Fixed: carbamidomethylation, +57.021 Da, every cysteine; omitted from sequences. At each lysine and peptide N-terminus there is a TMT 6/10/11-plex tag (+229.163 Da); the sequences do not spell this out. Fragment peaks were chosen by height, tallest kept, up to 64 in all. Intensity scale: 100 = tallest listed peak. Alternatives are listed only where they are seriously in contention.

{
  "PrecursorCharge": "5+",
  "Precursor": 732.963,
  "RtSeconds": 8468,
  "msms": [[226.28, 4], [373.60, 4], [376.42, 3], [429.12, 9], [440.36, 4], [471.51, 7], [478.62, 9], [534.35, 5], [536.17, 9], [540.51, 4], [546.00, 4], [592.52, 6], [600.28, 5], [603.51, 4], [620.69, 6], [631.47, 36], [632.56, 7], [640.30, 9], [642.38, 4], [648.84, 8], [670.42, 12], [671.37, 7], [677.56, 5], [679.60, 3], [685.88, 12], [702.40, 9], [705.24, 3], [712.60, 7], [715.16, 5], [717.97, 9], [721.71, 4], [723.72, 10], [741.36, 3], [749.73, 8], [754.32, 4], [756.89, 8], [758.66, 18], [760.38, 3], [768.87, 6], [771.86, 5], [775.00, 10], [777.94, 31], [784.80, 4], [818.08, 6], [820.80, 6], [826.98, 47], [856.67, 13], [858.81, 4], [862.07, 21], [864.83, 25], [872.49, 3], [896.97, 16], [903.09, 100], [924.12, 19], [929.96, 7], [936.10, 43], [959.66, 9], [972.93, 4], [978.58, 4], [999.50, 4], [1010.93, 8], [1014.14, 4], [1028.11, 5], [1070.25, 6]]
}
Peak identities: y4 at 534.35, y11²⁺ at 670.42, y13²⁺ at 749.73, y14²⁺ at 818.08, y16²⁺ at 924.12, y17²⁺ at 959.66, y17³⁺ at 640.30, y18²⁺ at 1028.11, y18³⁺ at 685.88, y19³⁺ at 723.72, y20³⁺ at 777.94, y21³⁺ at 826.98, y22³⁺ at 864.83, y23³⁺ at 903.09, y24³⁺ at 936.10, b2 at 471.51, b3 at 631.47, b5 at 856.67, b15²⁺ at 1014.14, b18³⁺ at 775.00, b3 M+1 at 632.56
Match: LQCPQVDLFYLHAPDHGTPVEETLHACQR [very strong, 99%]
Modified residues: only the fixed ones
Molecular formula: C158[13C]4H247N44[15N]O48S2
Share of listed intensity explained: 61%
Observed mass: 3659.779 Da

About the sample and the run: This sample is of Homo sapiens origin. Experimental condition: run type: fraction series; material: hiPSC-derived pancreatic endocrine cells and adult pancreatic islets (mixed in TMT pool); extract: basic pH reversed-phase peptide fraction. Proteins were proteolysed with trypsin. MS/MS on Orbitrap Fusion, fragmentation by CID. Fragment m/z values are accurate only to about 0.5.